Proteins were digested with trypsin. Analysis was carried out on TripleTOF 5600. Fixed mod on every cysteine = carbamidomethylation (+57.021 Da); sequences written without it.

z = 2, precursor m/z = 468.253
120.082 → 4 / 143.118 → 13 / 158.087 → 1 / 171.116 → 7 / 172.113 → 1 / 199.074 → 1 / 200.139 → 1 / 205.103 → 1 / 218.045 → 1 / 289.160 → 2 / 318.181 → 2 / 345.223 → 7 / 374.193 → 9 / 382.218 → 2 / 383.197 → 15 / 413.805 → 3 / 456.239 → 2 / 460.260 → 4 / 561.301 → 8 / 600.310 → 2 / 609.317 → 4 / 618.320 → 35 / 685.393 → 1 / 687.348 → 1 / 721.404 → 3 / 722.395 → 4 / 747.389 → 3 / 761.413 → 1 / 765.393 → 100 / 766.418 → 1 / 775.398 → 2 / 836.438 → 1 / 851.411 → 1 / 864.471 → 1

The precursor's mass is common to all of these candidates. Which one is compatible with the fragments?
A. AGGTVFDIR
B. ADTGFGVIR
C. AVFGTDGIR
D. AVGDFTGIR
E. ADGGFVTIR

Best fit: C
Matching b and y ions: 1 for A, 1 for B, 9 for C, 5 for D and 1 for E.

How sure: 90%
Peak identities:
Imm-F 120.082
a(2) 143.118
b(2) 171.116
b(3) 318.181
y(3) 345.223
y(7)-H2O^2 374.193
y(7)^2 383.197
y(4) 460.260
y(5) 561.301
y(6)-H2O 600.310
y(6) 618.320
y(7)-H2O 747.389
y(7) 765.393
y(8) 864.471